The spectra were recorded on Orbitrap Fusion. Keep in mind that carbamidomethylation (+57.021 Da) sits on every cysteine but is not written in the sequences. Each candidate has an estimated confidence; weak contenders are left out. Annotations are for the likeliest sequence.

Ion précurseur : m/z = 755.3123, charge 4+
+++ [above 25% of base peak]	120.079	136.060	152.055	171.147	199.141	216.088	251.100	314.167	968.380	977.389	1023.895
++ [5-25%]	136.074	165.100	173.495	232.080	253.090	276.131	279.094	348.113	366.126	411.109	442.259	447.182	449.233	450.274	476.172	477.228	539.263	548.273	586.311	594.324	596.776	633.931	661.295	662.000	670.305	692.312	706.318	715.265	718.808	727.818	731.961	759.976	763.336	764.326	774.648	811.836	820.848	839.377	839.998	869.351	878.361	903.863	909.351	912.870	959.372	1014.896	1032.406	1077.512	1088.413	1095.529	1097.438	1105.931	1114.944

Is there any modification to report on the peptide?
Yes. Modification list: phosphorylation on S10, a heavy SILAC label on R19 and a heavy SILAC label on K26.

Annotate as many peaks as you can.
y4 at 450.274 | y6 +SG at 594.324 | y10 at 1095.529 | y10^2 at 548.273 | y12^2 +ED at 670.305 | y13^2 +D at 727.818 | y14^2 +A at 763.336 | y15^2 +D at 820.848 | y16^2 +D at 878.361 | b2 +VV at 199.141 | b3 +D at 314.167 | b4 +Y at 477.228 | b6 +SQ at 692.312 | b7 +F at 839.377 | y10-18^2 at 539.263 | y11-18^2 at 596.776 | y12-18^2 at 661.295 | y13-18^2 at 718.808 | y15-18^2 at 811.836 | y16-18^2 at 869.351 | y17-98^2 at 912.870 | y18-98^2 at 977.389 | y20-98^2 at 1114.944 | a2 at 171.147 | a4 at 449.233 | int. YS at 251.100 | int. QF at 276.131 | int. DY at 279.094 | int. DYS-18 at 348.113 | int. DYS at 366.126 | imm Y at 136.074

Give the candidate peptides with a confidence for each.
VVDYSQFQES[+79.9663]DDADEDYGR[+10.0083]DSGPPTK[+8.0142] - near certain

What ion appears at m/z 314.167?
m/z 314.167, ion b3, the first 3 residues (VVD), charge 1+.